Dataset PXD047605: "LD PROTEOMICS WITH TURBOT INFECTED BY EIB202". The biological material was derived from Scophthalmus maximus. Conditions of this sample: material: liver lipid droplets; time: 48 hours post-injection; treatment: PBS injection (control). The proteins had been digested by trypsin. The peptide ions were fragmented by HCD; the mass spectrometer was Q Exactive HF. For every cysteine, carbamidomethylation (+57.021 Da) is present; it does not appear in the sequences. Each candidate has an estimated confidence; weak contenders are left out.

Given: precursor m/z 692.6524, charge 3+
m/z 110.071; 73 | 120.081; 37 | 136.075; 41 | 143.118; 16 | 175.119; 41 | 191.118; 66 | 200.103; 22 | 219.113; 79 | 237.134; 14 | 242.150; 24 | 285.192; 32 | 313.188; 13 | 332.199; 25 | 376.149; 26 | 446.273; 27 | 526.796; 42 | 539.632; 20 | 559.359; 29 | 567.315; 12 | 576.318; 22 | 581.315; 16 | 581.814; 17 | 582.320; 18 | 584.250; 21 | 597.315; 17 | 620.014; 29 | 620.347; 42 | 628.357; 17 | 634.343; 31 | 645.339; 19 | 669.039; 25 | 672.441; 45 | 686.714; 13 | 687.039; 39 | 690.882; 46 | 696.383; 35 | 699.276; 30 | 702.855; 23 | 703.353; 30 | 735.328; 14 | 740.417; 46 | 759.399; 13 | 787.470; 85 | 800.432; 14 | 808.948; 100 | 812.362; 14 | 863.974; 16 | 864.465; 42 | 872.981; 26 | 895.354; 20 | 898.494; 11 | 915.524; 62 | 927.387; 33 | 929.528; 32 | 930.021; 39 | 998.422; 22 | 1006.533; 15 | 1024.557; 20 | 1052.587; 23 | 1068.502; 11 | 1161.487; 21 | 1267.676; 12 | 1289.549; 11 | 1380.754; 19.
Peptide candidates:
1. AAGIPYDVQYADIDYMDR 90%
Intensity explained: 16%
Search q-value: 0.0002
Neutral mass: 2074.935 Da
Residues the ladder does not order: A1-G3, P5-V8, Y15-D17
Fragment ions: 175.119: y1+ | 136.075: Y immonium | 927.387: y7+ | 285.192: a4+ | 699.276: y5+ | 998.422: y8+ | 200.103: b3+ | 1161.487: y9+ | 584.250: y4+ | 812.362: y6+ | 313.188: b4+ | 1289.549: y10+
Further peaks fit a co-eluting peptide: AFLQHVLSQHQDLLSAIR [z=3] - 219.113: b2+ | 332.199: b3+ | 446.273: y4+ | 559.359: y5+ | 597.315: b5+ | 672.441: y6+ | 696.383: b6+ | 787.470: y7+ | 915.524: y8+ | 1024.557: b9+ | 1052.587: y9+ | 1267.676: y11+ | 1380.754: y12+